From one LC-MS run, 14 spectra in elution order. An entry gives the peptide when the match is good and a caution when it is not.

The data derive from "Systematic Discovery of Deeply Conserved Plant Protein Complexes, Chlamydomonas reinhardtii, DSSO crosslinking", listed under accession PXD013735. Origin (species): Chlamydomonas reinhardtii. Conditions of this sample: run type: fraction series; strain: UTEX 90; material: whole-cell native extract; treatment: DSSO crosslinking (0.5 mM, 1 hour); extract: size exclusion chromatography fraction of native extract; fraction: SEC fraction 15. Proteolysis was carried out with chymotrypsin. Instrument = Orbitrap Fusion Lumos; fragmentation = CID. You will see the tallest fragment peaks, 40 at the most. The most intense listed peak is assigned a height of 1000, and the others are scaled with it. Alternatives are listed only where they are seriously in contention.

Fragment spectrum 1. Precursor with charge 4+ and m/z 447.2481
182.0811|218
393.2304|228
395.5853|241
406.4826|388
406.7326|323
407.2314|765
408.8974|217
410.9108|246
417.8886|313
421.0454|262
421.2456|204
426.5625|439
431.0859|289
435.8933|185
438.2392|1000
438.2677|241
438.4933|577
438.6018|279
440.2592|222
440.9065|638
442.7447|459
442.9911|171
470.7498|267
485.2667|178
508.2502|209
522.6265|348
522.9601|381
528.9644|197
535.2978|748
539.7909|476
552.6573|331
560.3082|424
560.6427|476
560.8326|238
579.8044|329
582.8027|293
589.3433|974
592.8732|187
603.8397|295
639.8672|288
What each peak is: 182.0811: y1 +Y, 560.8326: y9^2, 589.3433: y10^2 +G, 393.2304: y10^3, 639.8672: y11^2 +T, 508.2502: b4, 442.7447: precursor-H2O^4, 442.9911: precursor-NH3^4
Proposed sequence: RYTSTGSKNARLRLY, highly likely
Matched intensity: 19%; Observed mass: 1784.963 Da

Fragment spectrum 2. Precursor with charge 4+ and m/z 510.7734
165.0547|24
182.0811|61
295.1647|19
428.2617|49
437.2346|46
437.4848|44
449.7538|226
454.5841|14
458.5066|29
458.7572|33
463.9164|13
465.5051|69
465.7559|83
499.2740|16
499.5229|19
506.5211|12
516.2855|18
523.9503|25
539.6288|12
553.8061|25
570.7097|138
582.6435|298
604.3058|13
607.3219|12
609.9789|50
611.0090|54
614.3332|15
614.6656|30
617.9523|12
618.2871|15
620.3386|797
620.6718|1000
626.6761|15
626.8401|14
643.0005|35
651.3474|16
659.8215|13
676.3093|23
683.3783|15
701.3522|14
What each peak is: 182.0811: y1 +Y, 295.1647: y2 +L, 651.3474: y5 +RAE, 523.9503: y14^3, 609.9789: y16^3 +EE, 643.0005: y17^3 +V, 626.8401: b12^2, 463.9164: b13^3 +H, 539.6288: b15^3 +RA, 582.6435: b16^3 +E, 620.3386: b17^3 +L, 506.5211: precursor-NH3^4, 620.6718: b17^3 iso1
Proposed sequence: IVEEARRGGVQGHRAELY, highly likely
Matched intensity: 69%; Protein match: Mg-protoporphyrin IX chelatase (CHLRE_05g242000v5, A8I531); Protein positions: 347-364; Observed mass: 2039.064 Da

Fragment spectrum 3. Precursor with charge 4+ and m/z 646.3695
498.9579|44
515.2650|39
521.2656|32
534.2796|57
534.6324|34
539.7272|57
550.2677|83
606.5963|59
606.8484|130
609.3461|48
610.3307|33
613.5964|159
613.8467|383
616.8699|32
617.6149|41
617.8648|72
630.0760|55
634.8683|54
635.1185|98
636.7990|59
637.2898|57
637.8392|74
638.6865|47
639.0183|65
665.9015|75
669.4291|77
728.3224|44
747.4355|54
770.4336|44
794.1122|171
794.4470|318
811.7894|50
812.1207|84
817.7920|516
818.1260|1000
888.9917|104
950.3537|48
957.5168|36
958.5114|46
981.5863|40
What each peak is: 669.4291: y7, 534.6324: y15^3, 617.6149: y22^4, 981.5863: b8, 665.9015: b11^2 +IHV, 747.4355: b12^2 +Y, 888.9917: b15^2 +PAD, 957.5168: b16^2 +H, 638.6865: b16^3, 770.4336: b20^3, 794.1122: b21^3 +A, 817.7920: b22^3 +A, 617.8648: y22^4 iso1, 639.0183: b16^3 iso1, 794.4470: b21^3 iso1, 818.1260: b22^3 iso1
Proposed sequence: DKKRVKPEIHVYPADHPKAVAAL, highly likely
Matched intensity: 60%; Protein match: Uncharacterized protein (CHLRE_06g300800v5, A8INR7); Protein positions: 98-120; Observed mass: 2581.449 Da

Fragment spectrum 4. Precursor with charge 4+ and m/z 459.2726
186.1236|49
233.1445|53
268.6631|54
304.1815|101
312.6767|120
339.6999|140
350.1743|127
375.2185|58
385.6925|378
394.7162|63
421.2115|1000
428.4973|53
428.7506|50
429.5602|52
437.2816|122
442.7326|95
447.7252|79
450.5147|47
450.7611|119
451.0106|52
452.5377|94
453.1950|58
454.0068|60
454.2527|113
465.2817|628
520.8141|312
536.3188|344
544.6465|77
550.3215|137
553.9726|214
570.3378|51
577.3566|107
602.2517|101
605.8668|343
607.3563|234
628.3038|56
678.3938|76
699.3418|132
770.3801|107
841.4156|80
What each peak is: 570.3378: y5, 520.8141: y9^2, 577.3566: y10^2 +I, 605.8668: y11^2 +G, 550.3215: y15^3, 186.1236: b2 +GK, 312.6767: b6^2
Proposed sequence: GKPVNQGITQLKPARNL, highly likely
Matched intensity: 18%; Protein match: Ribosomal protein L15 (CHLRE_02g091100v5, A0A2K3E189); Protein positions: 110-126; Observed mass: 1833.061 Da

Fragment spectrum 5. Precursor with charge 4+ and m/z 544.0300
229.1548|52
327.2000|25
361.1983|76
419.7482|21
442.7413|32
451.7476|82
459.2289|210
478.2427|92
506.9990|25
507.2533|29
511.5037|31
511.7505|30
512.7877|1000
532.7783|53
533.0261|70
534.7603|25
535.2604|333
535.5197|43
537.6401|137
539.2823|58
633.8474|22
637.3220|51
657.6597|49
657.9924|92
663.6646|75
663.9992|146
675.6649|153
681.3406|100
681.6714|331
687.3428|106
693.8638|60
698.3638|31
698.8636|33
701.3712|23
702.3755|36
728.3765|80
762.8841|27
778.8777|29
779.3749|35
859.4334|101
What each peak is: 633.8474: y12^2, 698.3638: y13^2 +E, 762.8841: y14^2 +E, 663.6646: y18^3, 687.3428: y19^3 +A, 778.8777: b14^2, 681.3406: b19^3, 663.9992: y18^3 iso1, 698.8636: y13^2 iso1, 779.3749: b14^2 iso1
Proposed sequence: IAQHQAEEGEHINVKTAANL, highly likely
Matched intensity: 15%; Protein match: Proteasome subunit beta (CHLRE_06g279000v5, A0A2K3DPH8); Protein positions: 88-107; Observed mass: 2172.091 Da

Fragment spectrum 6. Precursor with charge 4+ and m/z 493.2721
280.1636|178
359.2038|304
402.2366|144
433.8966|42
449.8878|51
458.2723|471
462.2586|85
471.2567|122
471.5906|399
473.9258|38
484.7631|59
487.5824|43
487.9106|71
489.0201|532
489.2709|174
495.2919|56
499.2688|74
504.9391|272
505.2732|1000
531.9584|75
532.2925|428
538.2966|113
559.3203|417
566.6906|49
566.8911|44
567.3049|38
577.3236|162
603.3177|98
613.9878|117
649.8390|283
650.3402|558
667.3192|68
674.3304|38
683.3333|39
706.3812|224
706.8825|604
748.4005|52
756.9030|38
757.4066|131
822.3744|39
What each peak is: 359.2038: y3 +SPR, 458.2723: y4 +V, 559.3203: y5 +T, 280.1636: y5^2, 649.8390: b11^2, 706.3812: b12^2 +I, 471.2567: b12^3, 756.9030: b13^2 +T, 504.9391: b13^3, 489.0201: precursor-NH3^4, 489.2709: precursor-NH3^4 iso1
Proposed sequence: QRGTLLEKEENITVSPR, highly likely
Matched intensity: 39%; Protein match: Photosystem I reaction center subunit III, chloroplastic (PSAF, P12356); Protein positions: 211-227; Observed mass: 1969.059 Da

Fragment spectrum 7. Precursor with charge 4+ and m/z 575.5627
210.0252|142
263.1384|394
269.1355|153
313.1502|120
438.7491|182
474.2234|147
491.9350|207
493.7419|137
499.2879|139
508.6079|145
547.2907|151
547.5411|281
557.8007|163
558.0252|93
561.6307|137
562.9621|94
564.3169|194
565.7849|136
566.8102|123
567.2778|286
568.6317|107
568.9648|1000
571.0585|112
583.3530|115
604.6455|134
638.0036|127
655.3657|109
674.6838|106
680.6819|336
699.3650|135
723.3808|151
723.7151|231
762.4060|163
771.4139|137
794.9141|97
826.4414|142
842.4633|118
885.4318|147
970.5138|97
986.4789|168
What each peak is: 491.9350: y13^3, 794.9141: y14^2 +D, 583.3530: b5, 826.4414: b8 +GAD, 561.6307: b16^3, 604.6455: b17^3 +E, 680.6819: b19^3 +VE, 723.3808: b20^3 +K, 571.0585: precursor-H2O^4, 723.7151: b20^3 iso1
Proposed sequence: RIIAEGADGKRLASEDEVEKL, highly likely
Matched intensity: 23%; Protein match: DnaJ homolog subfamily C member 2 (CHLRE_01g003376v5, Q6JX09); Protein positions: 384-404; Observed mass: 2298.222 Da

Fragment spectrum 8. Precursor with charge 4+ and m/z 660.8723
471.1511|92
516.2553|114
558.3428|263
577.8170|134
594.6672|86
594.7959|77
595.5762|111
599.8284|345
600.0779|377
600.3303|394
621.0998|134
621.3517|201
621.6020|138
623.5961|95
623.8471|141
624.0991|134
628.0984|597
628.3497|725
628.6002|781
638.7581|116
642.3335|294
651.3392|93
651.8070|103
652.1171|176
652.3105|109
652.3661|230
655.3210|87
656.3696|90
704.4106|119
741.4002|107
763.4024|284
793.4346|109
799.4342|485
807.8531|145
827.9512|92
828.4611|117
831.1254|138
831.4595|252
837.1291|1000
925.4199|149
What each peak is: 558.3428: y9^2, 577.8170: b9^2, 642.3335: b10^2 +E, 763.4024: b12^2 +IE, 594.6672: b14^3 +KK, 628.3497: b15^3 +T, 799.4342: b19^3, 837.1291: b20^3 +I, 656.3696: precursor-H2O^4
Proposed sequence: ELEIKRRNDEIEKKTREIDIL, highly likely
Matched intensity: 36%; Observed mass: 2639.460 Da

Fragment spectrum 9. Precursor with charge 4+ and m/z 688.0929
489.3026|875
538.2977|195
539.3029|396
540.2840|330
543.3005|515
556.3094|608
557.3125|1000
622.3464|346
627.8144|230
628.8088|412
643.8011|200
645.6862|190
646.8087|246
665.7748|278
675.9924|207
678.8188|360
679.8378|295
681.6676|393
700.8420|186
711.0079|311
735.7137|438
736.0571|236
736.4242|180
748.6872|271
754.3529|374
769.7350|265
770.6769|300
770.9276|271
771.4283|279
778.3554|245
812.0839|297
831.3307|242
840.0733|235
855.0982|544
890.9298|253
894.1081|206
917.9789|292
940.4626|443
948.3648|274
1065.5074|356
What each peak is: 489.3026: y5, 812.0839: y22^3, 855.0982: y23^3 +E, 1065.5074: b19^2, 754.3529: b20^3 +M
Proposed sequence: ADEEEIEEEVKKKSTTPDAMGAKTL, about even
Observed mass: 2748.342 Da

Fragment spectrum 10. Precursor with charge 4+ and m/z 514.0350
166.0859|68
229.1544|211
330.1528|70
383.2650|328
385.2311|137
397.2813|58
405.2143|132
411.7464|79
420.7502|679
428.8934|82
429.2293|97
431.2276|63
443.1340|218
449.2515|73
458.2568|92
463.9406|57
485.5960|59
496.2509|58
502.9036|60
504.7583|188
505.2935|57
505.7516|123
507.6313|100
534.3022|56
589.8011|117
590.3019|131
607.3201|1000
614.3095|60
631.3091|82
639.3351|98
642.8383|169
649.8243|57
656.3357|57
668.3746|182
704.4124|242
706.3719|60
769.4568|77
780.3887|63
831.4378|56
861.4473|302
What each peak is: 607.3201: y11^2, 405.2143: y11^3, 642.8383: y12^2 +A, 428.8934: y12^3, 485.5960: y14^3 +GL, 769.4568: b7, 385.2311: b7^2, 420.7502: b8^2 +A, 411.7464: b8-H2O^2, 429.2293: y12^3 iso1
Proposed sequence: RVLTEGLAPSVAHLDRGVY, about even
Observed mass: 2052.111 Da

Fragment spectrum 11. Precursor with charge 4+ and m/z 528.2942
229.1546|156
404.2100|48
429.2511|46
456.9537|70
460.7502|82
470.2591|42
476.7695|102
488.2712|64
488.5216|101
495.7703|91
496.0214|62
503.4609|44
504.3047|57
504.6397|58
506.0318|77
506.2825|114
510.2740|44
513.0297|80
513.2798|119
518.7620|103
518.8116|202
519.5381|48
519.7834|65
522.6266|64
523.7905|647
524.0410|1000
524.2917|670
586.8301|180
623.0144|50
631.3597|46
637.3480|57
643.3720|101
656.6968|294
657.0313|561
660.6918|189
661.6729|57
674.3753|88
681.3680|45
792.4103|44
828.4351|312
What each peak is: 586.8301: y10^2, 643.3720: y11^2 +L, 429.2511: y11^3, 623.0144: y16^3, 656.6968: y17^3 +T, 404.2100: b8-H2O^2, 460.7502: b9-H2O^2, 523.7905: precursor-H2O^4, 524.0410: precursor-NH3^4, 524.2917: precursor-NH3^4 iso1, 657.0313: y17^3 iso1
Proposed sequence: AATNRPDVLDQALLRPGRF, about even
Observed mass: 2109.148 Da

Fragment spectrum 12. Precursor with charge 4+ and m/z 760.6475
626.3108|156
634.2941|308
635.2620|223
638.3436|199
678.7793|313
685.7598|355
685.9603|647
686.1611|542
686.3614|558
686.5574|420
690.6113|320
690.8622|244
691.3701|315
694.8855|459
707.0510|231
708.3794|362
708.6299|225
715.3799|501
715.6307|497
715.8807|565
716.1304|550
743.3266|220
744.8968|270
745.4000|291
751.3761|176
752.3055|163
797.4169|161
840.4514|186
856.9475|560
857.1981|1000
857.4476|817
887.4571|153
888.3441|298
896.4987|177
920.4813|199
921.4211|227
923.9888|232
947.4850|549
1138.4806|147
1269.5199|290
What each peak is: 840.4514: y16^2, 707.0510: y20^3, 947.4850: y27^3, 887.4571: b26^3, 920.4813: b27^3 +V
Proposed sequence: AKSM[Oxidation]DTSLAPDKVELATISRDAASGKVVY, about even
Observed mass: 3038.561 Da

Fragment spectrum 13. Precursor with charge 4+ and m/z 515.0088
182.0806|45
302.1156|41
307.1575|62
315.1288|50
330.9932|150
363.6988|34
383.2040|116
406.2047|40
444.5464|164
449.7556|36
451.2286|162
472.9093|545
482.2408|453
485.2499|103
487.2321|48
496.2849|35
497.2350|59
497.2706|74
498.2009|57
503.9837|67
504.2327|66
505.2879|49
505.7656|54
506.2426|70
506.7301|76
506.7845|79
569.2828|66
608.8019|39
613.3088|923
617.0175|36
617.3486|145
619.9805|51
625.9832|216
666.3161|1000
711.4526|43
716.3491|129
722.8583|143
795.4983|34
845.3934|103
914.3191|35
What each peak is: 182.0806: y1 +Y, 485.2499: y3 +RF, 613.3088: y4 +Q, 307.1575: y4^2, 363.6988: y5^2 +I, 608.8019: b10^2, 406.2047: b10^3, 666.3161: b11^2 +D, 444.5464: b11^3, 722.8583: b12^2 +I, 482.2408: b12^3, 625.9832: b15^3 +QRF
Proposed sequence: VTKDDERMLQDIQRFY, highly likely
Matched intensity: 57%; Protein match: RNA helicase (CHLRE_06g298650v5, A0A2K3DQS2); Protein positions: 434-449; Observed mass: 2056.006 Da

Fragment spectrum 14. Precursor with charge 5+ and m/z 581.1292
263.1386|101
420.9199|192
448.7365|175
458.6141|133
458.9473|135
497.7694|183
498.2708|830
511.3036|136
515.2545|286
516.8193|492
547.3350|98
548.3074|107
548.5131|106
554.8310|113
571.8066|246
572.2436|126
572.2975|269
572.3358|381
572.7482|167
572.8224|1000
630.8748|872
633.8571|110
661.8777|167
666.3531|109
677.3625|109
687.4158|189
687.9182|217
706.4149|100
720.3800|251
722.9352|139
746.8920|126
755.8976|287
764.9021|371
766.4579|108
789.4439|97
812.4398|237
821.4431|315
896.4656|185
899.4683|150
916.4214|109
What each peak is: 547.3350: y4, 516.8193: y9^2, 630.8748: y11^2 +VE, 420.9199: y11^3, 687.4158: y12^2 +L, 458.6141: y12^3, 722.9352: y13^2 +A, 766.4579: y14^2 +S, 511.3036: y14^3, 764.9021: b14^2, 821.4431: b15^2 +L, 572.3358: y10-H2O^2, 572.8224: y10-NH3^2, 720.3800: b13-H2O^2, 755.8976: b14-H2O^2, 812.4398: b15-H2O^2, 458.9473: y12^3 iso1, 687.9182: y12^2 iso1
Proposed sequence: [Acetyl]-SKISNDVLRESVSALVEGAKTKPRKF, highly likely
Matched intensity: 58%; Observed mass: 2900.610 Da